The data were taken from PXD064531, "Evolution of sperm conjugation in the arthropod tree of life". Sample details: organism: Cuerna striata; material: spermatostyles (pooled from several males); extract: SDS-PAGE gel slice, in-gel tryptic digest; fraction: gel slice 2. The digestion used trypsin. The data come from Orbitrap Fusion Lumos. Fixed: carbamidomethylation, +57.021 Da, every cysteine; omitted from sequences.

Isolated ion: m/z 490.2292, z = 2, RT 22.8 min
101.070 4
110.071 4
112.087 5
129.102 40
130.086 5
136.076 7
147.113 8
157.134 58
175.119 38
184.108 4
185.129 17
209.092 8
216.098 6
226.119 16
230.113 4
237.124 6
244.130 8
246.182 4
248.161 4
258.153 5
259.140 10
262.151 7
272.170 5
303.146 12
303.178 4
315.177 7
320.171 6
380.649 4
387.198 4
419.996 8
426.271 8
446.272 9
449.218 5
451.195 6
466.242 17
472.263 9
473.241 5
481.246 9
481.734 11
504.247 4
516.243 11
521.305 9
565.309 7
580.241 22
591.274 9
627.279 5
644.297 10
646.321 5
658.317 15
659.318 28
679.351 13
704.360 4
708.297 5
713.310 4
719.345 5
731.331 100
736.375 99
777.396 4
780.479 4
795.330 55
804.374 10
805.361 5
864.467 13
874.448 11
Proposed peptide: AISQEEM[+15.9949]R (near certain, 99%)
Chemical formula: C38H66N12O16S
Precursor mass error: -0.2 ppm
Backbone bonds with an ion: 5 of 7
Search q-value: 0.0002
Source protein: Uncharacterized protein (g.24524, A0A1B6FXI1)
Residues: 631-638
Neutral mass: 978.444 Da
Order not fixed by the main ion series: A1-I2, E6-M7
Peak annotations: 175.119 y1 +R, 451.195 y3 +EM[+15.9949], 580.241 y4 +E, 708.297 y5 +Q, 795.330 y6 +S, 185.129 b2 +AI, 387.198 y3-CH4SO, 516.243 y4-CH4SO, 644.297 y5-CH4SO, 731.331 y6-CH4SO, 157.134 a2, 101.070 Imm-Q, 112.087 Imm-R-NH3
Another precursor seems to contribute: DKGNVYQR, charge 2, m/z 490.25; its peaks: 244.130 b2, 303.178 y2, 466.242 y3, 565.309 y4, 679.351 y5, 736.375 y6, 864.467 y7